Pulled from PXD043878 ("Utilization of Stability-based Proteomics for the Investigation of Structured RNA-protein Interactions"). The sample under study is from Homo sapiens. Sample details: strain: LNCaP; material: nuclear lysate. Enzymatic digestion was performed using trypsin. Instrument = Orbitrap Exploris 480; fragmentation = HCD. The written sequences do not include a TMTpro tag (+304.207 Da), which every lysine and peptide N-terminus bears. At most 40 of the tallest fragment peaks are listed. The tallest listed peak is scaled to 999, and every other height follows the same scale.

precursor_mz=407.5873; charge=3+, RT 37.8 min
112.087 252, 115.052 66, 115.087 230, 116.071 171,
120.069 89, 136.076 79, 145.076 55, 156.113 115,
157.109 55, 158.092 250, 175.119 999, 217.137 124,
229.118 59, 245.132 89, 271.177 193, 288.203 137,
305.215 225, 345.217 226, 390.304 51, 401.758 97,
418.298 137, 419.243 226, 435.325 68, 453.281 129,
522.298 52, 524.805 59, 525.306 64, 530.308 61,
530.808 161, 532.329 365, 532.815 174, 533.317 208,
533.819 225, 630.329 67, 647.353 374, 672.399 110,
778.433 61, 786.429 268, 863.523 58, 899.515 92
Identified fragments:
- y1, 175.119
- y5, 647.353
- y4, 532.329
- y6-NH3, 786.429
- imm R-NH3, 112.087
- y1-NH3, 158.092
- y3, 419.243
- b3^2, 345.217
- whole tag, 305.215
- y2-NH3, 271.177
- y2, 288.203
- b1, 418.298
- internal-LM-CO, 217.137
- b3-NH3, 672.399
- b4^2, 401.758
- internal-LM, 245.132
- y5-NH3, 630.329
- internal-DL, 229.118
- y1-H2O, 157.109
- a1, 390.304
Candidate: LRDLMLR (high)
Mods: only the fixed ones
Molecular formula: C47[13C]7H98N14[15N]2O13S
Monoisotopic mass: 1219.7396 Da
Organism: Homo sapiens
Neutral mass: 1219.740 Da